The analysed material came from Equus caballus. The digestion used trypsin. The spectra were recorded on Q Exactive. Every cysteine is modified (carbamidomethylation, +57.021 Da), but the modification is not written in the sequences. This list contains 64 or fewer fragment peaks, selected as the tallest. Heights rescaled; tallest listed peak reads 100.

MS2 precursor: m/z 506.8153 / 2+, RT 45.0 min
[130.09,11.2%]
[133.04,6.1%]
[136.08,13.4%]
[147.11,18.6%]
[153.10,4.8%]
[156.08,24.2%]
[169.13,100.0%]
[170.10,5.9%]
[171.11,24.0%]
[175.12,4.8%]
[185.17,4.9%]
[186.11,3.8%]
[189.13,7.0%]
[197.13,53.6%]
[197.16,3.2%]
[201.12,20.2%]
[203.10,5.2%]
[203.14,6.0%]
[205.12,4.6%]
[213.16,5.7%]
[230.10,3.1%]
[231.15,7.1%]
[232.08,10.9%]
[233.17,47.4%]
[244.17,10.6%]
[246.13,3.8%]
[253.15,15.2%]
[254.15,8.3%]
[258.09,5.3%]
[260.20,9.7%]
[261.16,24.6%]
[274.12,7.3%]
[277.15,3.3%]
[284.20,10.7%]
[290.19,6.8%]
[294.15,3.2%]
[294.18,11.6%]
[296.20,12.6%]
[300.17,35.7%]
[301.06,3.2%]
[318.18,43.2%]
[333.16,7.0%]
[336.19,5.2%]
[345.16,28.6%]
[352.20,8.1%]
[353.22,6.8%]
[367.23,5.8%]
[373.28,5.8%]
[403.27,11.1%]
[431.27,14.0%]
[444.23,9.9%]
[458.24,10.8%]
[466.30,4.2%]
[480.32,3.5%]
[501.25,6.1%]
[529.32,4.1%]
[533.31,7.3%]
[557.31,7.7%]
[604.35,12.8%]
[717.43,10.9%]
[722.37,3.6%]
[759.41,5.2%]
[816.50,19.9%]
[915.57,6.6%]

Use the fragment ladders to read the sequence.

The precursor is at m/z 506.8153, its charge is 2+, and its neutral mass is 1011.616 Da.

From the C-terminus, the y series, with water plus one proton (19.018) as its origin:
y1 147.11: +128.09 = K
y2 260.20: +113.09 = L/I
y3 373.28: +113.08 = L/I
y4 533.31: +160.03 = C(+57.02)
y5 604.35: +71.04 = A
y6 717.43: +113.08 = L/I
y7 816.50: +99.07 = V
y8 915.57: +99.07 = V
From the final y ion to the full peptide (MH+): 97.05 = P

b series, reading in from the N-terminus, initial value a proton (1.007):
b2 197.13: +196.12 = a gap, perhaps P + V
b3 296.20: +99.07 = V
b5 480.32: +184.12 = a gap, perhaps A + L/I

Matched to PVVIACLIK, 1011.615 Da calc. Note that the steps do not separate L from I.

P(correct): 99%
Matched peaks: y1-NH3 (130.09) | C(cam) immonium (133.04) | y1 (147.11) | a2 (169.13) | b2 (197.13) | y2 (260.20) | internal VIA (284.20) | b3 (296.20) | internal IAC (345.16) | y3 (373.28) | internal VIAC (444.23) | internal IACL (458.24) | b5 (480.32) | y4 (533.31) | y5 (604.35) | y6 (717.43) | y7 (816.50) | y8 (915.57)